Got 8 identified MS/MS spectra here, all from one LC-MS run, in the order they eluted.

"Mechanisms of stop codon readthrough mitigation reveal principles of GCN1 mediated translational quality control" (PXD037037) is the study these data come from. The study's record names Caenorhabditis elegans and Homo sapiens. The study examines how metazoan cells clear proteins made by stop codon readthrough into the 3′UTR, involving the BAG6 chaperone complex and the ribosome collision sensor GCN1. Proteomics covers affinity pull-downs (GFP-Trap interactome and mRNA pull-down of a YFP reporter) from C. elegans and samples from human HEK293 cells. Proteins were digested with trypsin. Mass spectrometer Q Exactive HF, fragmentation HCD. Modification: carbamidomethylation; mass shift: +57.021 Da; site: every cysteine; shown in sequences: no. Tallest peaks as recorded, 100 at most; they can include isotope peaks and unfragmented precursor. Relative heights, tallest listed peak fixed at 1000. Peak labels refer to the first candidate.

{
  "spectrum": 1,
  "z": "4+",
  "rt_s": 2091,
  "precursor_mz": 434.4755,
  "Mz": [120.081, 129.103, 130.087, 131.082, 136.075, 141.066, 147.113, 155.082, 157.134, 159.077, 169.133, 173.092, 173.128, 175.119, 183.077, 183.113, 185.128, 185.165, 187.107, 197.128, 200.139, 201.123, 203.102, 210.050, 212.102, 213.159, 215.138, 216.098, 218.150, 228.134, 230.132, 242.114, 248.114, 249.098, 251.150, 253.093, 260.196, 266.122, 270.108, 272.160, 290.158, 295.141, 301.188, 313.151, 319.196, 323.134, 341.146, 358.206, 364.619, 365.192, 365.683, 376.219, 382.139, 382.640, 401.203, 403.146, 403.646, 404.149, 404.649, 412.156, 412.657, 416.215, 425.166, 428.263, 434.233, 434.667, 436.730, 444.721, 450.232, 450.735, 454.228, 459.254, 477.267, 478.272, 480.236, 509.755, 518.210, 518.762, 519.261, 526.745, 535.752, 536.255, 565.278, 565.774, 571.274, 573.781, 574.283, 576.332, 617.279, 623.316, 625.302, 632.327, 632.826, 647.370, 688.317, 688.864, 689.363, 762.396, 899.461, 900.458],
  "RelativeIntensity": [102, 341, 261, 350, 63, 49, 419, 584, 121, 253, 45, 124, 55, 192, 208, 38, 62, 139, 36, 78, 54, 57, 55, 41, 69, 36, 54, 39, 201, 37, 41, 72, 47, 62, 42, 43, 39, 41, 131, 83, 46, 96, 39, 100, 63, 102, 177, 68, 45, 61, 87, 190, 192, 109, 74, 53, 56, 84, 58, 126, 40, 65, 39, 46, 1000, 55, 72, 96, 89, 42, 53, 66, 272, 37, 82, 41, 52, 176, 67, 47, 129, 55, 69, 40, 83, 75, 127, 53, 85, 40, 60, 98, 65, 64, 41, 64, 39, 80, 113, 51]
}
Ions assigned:
147.113: y1+ +K
218.150: y2+ +A
319.196: y3+ +T
376.219: y4+ +G
477.267: y5+ +T
576.332: y6+ +V
647.370: y7+ +A
762.396: y8+ +D
899.461: y9+ +H
450.232: y9++
518.762: y10++ +H
632.327: y12++ +VQ
688.864: y13++ +L
129.103: y1-H2O+
130.087: y1-NH3+
200.139: y2-H2O+
201.123: y2-NH3+
301.188: y3-H2O+
358.206: y4-H2O+
459.254: y5-H2O+
230.132: y5-H2O++
509.755: y10-H2O++
573.781: y11-H2O++
574.283: y11-NH3++
623.316: y12-H2O++
183.077: b2-H2O+
270.108: b3-H2O+
341.146: b4-H2O+
454.228: b5-H2O+
535.752: b10-H2O++
571.274: b11-H2O++
173.092: a2+
272.160: internal SAL
365.192: internal VQH
518.210: internal QHHD
450.735: y9++ isotope
478.272: y5+ isotope
519.261: y10++ isotope
536.255: b10-H2O++ isotope
632.826: y12++ isotope
689.363: y13++ isotope
900.458: y9+ isotope
Candidate sequences:
1. EASALVQHHDAVTGTAK [99%]
Mods: none
Calculated monoisotopic mass: 1733.8697 Da
Precursor mass error: +1.9 ppm
Matched intensity: 44%
Observed mass: 1733.873 Da

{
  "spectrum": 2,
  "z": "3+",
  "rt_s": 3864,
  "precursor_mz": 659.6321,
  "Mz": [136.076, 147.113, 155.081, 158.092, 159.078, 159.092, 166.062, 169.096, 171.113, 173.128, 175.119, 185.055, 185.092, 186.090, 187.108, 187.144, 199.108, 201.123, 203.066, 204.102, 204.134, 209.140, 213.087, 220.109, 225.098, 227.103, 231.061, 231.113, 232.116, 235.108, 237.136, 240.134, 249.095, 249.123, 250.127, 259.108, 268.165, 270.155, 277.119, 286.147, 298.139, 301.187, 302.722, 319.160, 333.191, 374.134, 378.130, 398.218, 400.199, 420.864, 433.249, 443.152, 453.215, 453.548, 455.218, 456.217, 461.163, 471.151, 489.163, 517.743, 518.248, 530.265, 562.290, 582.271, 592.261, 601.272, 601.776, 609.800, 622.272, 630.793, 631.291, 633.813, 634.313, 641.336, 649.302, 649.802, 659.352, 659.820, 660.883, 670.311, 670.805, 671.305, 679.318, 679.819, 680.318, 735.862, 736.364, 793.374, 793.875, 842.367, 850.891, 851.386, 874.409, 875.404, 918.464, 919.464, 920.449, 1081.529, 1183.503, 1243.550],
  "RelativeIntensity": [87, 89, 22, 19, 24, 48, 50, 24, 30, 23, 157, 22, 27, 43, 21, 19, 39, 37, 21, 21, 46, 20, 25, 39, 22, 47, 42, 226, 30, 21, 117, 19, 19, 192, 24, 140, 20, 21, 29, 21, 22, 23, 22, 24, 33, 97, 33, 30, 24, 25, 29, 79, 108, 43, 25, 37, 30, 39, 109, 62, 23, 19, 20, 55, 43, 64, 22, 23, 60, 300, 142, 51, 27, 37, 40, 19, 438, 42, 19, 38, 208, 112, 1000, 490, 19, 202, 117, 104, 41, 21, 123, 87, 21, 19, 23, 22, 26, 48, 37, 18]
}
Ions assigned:
175.119: y1+ +R
562.290: y4+ +ACR
517.743: y8++
582.271: y9++ +E
630.793: y10++ +P
679.318: y11++ +P
735.862: y12++ +L
793.374: y13++ +D
850.891: y14++ +D
277.119: b2+ +EF
158.092: y1-NH3+
1243.550: y10-NH3+
670.311: y11-H2O++
670.805: y11-NH3++
842.367: y14-NH3++
259.108: b2-H2O+
374.134: b3-H2O+
489.163: b4-H2O+
249.123: a2+
199.108: internal PE-CO
203.066: internal DD-CO
227.103: internal PE
231.061: internal DD
378.130: internal FDD
250.127: a2+ isotope
518.248: y8++ isotope
631.291: y10++ isotope
671.305: y11-NH3++ isotope
679.819: y11++ isotope
680.318: y11++ 2nd isotope
736.364: y12++ isotope
793.875: y13++ isotope
851.386: y14++ isotope
Candidate sequences:
1. EFDDLPPEQQSEACRR [99%]
Mods: only the fixed ones
Calculated monoisotopic mass: 1975.8694 Da
Precursor mass error: +2.6 ppm
Matched intensity: 59%
Observed mass: 1975.874 Da

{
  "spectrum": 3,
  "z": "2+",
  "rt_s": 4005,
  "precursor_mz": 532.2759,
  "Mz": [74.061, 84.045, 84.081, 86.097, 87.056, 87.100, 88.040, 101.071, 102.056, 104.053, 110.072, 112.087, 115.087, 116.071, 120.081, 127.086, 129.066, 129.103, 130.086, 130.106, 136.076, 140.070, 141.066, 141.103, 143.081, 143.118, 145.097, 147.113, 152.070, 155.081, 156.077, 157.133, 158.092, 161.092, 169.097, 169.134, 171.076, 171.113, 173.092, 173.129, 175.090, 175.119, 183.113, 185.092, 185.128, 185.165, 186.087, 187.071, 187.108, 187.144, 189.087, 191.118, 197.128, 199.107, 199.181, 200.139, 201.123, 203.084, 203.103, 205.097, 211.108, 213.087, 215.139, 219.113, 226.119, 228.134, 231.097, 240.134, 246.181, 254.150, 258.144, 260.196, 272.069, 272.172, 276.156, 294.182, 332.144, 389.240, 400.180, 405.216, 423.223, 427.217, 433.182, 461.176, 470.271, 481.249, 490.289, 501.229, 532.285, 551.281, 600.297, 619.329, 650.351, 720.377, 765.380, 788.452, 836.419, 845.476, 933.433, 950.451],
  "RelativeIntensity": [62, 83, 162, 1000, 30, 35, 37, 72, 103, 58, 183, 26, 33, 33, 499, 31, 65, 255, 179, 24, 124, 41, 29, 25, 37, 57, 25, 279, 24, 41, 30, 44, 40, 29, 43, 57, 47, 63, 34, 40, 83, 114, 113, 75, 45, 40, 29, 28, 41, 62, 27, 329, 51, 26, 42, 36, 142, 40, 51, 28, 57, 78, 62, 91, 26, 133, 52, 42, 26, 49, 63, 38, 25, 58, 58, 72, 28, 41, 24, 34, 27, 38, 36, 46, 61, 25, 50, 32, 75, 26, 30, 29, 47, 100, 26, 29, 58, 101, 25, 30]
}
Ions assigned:
147.113: y1+ +K
294.182: y2+ +F
423.223: y3+ +E
551.281: y4+ +Q
650.351: y5+ +V
765.380: y6+ +D
836.419: y7+ +A
950.451: y8+ +N
228.134: b2+ +LN
129.103: y1-H2O+
130.086: y1-NH3+
405.216: y3-H2O+
933.433: y8-NH3+
211.108: b2-NH3+
200.139: a2+
400.180: internal NADV
84.045: immonium E-H2O
84.081: immonium K-NH3
86.097: immonium L/I
87.056: immonium N
88.040: immonium D
101.071: immonium Q
102.056: immonium E
120.081: immonium F
87.100: immonium L/I isotope
130.106: y1-H2O+ isotope
Candidate sequences:
1. LNADVQEFK [99%]
Mods: none
Calculated monoisotopic mass: 1062.5346 Da
Precursor mass error: +2.5 ppm
Matched intensity: 45%
Observed mass: 1062.537 Da

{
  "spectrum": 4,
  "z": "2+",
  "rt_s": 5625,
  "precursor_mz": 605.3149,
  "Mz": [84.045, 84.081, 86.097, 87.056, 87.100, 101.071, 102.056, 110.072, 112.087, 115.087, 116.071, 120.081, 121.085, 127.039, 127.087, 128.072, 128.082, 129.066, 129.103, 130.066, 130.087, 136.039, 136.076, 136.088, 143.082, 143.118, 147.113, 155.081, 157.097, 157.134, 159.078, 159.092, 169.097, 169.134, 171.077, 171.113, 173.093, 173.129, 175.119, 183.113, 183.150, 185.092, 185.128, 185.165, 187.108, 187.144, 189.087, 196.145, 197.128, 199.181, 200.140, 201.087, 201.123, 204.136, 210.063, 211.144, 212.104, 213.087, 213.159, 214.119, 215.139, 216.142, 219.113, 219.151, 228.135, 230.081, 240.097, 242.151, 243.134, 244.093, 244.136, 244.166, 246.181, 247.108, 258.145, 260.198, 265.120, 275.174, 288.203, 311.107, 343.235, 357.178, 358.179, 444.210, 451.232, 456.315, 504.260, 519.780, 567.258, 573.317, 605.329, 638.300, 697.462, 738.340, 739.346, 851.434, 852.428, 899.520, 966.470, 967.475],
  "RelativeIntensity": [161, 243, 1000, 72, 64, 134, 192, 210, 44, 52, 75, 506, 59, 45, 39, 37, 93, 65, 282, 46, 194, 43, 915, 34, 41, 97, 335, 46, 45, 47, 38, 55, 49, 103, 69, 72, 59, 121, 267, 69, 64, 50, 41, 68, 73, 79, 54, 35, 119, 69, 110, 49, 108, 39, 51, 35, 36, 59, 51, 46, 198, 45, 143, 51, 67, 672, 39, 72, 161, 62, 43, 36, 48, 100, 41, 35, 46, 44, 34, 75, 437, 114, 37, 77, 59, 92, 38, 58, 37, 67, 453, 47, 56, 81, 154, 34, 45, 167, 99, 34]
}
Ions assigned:
147.113: y1+ +K
246.181: y2+ +V
343.235: y3+ +P
456.315: y4+ +L
697.462: y6+ +IQ
899.520: y8+ +SD
311.107: b2+ +YM[+15.9949]
129.103: y1-H2O+
130.087: y1-NH3+
247.108: b2-CH4SO+
573.317: precursor-CH4SO++
357.178: internal DIQ
444.210: internal SDIQ
84.045: immonium Q-NH3
84.081: immonium K-NH3
86.097: immonium L/I
101.071: immonium Q
136.076: immonium Y
87.100: immonium L/I isotope
358.179: internal DIQ isotope
Candidate sequences:
1. YM[+15.9949]SDIQLPVK [99%]
Mods: oxidation on M2
Calculated monoisotopic mass: 1208.6111 Da
Precursor mass error: +3.4 ppm
Matched intensity: 40%
Observed mass: 1208.615 Da

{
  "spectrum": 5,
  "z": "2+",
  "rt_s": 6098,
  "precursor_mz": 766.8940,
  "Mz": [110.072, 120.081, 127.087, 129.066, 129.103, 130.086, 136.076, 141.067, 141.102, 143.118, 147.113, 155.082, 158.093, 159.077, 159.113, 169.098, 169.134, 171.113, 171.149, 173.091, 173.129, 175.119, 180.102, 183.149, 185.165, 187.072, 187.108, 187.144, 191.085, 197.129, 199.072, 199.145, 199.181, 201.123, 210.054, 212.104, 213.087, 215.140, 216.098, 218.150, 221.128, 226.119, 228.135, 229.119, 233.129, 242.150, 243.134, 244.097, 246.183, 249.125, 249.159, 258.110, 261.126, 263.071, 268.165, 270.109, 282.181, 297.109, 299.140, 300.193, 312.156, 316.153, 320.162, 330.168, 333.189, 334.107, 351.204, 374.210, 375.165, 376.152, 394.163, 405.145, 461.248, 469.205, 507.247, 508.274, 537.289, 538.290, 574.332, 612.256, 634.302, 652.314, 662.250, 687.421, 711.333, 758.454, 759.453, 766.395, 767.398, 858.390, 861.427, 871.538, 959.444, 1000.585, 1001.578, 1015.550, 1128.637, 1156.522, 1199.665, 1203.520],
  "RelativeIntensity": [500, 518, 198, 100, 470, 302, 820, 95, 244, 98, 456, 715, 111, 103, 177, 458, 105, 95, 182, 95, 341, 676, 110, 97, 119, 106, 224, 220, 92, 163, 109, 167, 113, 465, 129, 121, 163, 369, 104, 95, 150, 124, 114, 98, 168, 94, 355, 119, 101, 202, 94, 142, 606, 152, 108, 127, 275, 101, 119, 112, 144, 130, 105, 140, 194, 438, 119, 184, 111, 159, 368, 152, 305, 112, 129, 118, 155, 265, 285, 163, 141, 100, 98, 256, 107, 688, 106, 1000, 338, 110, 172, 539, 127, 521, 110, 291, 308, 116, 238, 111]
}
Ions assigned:
175.119: y1+ +R
333.189: y3+ +AS
461.248: y4+ +Q
574.332: y5+ +L
687.421: y6+ +L
758.454: y7+ +A
871.538: y8+ +I
1000.585: y9+ +E
1128.637: y10+ +Q
1199.665: y11+ +A
187.072: b2+ +AD
334.107: b3+ +M[+15.9949]
405.145: b4+ +A
662.250: b6+ +QE
959.444: b9+ +IAL
158.093: y1-NH3+
270.109: b3-CH4SO+
469.205: b5-CH4SO+
711.333: b7-CH4SO+
159.077: a2+
759.453: y7+ isotope
Candidate sequences:
1. ADM[+15.9949]AQEIALLQASR [99%]
Mods: oxidation on M3
Calculated monoisotopic mass: 1531.7664 Da
Precursor mass error: +4.6 ppm
Matched intensity: 25%
Observed mass: 1531.773 Da

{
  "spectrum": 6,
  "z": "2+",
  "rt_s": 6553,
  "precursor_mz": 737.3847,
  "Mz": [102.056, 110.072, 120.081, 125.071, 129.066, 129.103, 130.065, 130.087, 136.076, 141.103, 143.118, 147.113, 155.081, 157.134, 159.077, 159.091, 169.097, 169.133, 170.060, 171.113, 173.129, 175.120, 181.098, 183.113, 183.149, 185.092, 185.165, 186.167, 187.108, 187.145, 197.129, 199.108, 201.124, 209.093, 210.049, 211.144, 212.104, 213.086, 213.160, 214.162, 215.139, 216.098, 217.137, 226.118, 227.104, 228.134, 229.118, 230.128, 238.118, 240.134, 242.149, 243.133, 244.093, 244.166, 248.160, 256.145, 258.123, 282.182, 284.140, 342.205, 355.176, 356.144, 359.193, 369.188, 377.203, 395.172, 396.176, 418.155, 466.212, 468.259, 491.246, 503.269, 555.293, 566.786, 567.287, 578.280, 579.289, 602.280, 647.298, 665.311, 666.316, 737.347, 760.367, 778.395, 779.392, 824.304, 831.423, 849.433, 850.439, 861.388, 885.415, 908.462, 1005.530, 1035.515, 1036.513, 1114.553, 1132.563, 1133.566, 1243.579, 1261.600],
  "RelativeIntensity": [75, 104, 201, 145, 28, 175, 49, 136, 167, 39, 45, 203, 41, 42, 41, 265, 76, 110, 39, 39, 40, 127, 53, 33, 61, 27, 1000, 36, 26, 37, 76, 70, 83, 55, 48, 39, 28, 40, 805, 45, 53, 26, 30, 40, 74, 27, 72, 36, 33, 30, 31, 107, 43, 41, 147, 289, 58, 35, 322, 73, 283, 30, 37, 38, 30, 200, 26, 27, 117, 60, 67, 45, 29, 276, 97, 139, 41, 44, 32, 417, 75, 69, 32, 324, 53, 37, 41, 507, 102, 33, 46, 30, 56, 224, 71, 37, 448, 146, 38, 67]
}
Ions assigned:
147.113: y1+ +K
248.160: y2+ +T
377.203: y3+ +E
491.246: y4+ +N
578.280: y5+ +S
665.311: y6+ +S
778.395: y7+ +L
849.433: y8+ +A
1035.515: y9+ +W
1132.563: y10+ +P
566.786: y10++
1261.600: y11+ +E
213.160: b2+ +VL
342.205: b3+ +E
129.103: y1-H2O+
130.087: y1-NH3+
359.193: y3-H2O+
647.298: y6-H2O+
831.423: y8-H2O+
1114.553: y10-H2O+
185.165: a2+
173.129: internal LS-CO
183.113: internal LS-H2O
199.108: internal EP-CO
201.124: internal LS
209.093: internal EP-H2O
215.139: internal LE-CO
216.098: internal NE-CO
227.104: internal EP
230.128: internal WA-CO
243.133: internal LE
244.093: internal NE
256.145: internal PW-CO
258.123: internal WA
284.140: internal PW
355.176: internal PWA
418.155: internal SSNE
468.259: internal PWAL
555.293: internal PWALS
102.056: immonium E
159.091: immonium W
186.167: a2+ isotope
214.162: b2+ isotope
567.287: y10++ isotope
579.289: y5+ isotope
666.316: y6+ isotope
779.392: y7+ isotope
850.439: y8+ isotope
1036.513: y9+ isotope
1133.566: y10+ isotope
Candidate sequences:
1. VLEPWALSSNETK [99%]
Mods: none
Calculated monoisotopic mass: 1472.7511 Da
Precursor mass error: +2.5 ppm
Matched intensity: 73%
Observed mass: 1472.755 Da

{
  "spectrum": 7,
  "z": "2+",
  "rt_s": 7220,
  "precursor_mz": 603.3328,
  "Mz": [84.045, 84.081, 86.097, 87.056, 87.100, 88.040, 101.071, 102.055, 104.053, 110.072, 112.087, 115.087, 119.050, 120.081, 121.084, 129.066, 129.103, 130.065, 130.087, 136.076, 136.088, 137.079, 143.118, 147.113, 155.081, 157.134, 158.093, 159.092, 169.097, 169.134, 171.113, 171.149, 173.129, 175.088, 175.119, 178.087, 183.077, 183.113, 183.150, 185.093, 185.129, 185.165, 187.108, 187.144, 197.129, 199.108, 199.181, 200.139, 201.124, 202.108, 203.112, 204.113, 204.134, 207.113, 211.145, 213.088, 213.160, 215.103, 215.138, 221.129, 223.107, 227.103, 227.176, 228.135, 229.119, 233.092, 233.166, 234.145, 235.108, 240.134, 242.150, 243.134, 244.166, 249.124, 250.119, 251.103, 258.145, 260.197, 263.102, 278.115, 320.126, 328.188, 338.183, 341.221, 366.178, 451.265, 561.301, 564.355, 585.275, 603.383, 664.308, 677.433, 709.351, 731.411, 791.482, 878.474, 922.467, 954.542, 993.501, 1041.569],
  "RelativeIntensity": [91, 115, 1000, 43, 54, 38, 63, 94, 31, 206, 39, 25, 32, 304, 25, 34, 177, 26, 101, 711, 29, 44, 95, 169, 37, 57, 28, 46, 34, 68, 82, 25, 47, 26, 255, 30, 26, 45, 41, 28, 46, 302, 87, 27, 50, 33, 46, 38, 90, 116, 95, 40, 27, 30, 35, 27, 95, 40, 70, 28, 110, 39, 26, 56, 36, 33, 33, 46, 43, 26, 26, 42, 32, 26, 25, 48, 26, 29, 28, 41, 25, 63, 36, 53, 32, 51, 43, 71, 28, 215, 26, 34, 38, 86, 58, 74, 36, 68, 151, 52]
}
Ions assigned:
175.119: y1+ +R
561.301: y5+
731.411: y7+ +GL
878.474: y8+ +F
993.501: y9+ +D
213.160: b2+ +LV
328.188: b3+ +D
158.093: y1-NH3+
185.165: a2+
242.150: internal GLA
320.126: internal DFG
86.097: immonium L/I
88.040: immonium D
112.087: immonium R-NH3
120.081: immonium F
87.100: immonium L/I isotope
121.084: immonium F isotope
Candidate sequences:
1. LVDFGLATVDR [98%]
Mods: none
Calculated monoisotopic mass: 1204.6452 Da
Precursor mass error: +4.9 ppm
Matched intensity: 34%
Observed mass: 1204.651 Da

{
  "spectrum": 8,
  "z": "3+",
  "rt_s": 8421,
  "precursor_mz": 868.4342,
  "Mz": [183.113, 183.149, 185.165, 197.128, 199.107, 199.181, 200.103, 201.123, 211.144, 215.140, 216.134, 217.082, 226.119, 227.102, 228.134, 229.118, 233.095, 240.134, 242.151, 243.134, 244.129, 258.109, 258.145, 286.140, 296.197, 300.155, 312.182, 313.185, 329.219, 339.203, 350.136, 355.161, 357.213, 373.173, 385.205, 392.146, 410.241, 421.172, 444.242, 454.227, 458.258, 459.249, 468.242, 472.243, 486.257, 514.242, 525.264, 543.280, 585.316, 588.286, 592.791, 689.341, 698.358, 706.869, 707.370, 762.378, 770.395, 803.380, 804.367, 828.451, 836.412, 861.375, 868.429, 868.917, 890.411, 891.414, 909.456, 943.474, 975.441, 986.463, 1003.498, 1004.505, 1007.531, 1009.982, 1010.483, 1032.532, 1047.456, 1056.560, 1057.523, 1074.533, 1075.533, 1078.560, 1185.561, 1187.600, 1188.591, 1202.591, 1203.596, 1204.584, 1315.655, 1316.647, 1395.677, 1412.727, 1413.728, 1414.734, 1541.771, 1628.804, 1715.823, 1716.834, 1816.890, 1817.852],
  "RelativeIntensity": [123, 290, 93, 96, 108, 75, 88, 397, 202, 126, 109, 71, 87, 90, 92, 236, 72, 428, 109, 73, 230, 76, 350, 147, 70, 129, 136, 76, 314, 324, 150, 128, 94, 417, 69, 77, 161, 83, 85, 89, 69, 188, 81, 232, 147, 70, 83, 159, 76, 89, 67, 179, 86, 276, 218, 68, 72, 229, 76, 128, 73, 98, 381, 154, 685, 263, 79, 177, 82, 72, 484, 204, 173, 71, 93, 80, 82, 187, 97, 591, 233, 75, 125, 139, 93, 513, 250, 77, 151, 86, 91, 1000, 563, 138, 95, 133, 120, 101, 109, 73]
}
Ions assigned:
312.182: y2+ +HR
459.249: y3+ +F
588.286: y4+ +E
689.341: y5+ +T
803.380: y6+ +N
890.411: y7+ +S
1003.498: y8+ +L
1074.533: y9+ +A
1202.591: y10+ +Q
1412.727: y12+ +PI
706.869: y12++
1541.771: y13+ +E
1628.804: y14+ +S
1715.823: y15+ +S
1816.890: y16+ +T
1009.982: y18++ +AM
201.123: b2+ +IS
258.145: b3+ +G
357.213: b4+ +V
486.257: b5+ +E
986.463: y8-NH3+
1185.561: y10-NH3+
592.791: y10-H2O++
698.358: y12-NH3++
762.378: y13-H2O++
183.113: b2-H2O+
240.134: b3-H2O+
339.203: b4-H2O+
468.242: b5-H2O+
329.219: a4+
458.258: a5+
868.429: precursor+++
183.149: internal PI-CO
199.107: internal EP-CO
200.103: internal QA
211.144: internal PI
217.082: internal SE
226.119: internal SGV-H2O
227.102: internal EP
229.118: internal VE
233.095: internal MT
242.151: internal IQ
244.129: internal SGV
286.140: internal GVE
300.155: internal EVA
313.185: internal IQA
373.173: internal SGVE
410.241: internal PIQA
707.370: y12++ isotope
891.414: y7+ isotope
1004.505: y8+ isotope
1010.483: y18++ isotope
1075.533: y9+ isotope
1203.596: y10+ isotope
1413.728: y12+ isotope
1414.734: y12+ 2nd isotope
1716.834: y15+ isotope
Candidate sequences:
1. ISGVEVAMTSSEPIQALSNTEFHR [99%]
Mods: none
Calculated monoisotopic mass: 2602.2697 Da
Precursor mass error: +4.2 ppm
Matched intensity: 74%
Observed mass: 2602.281 Da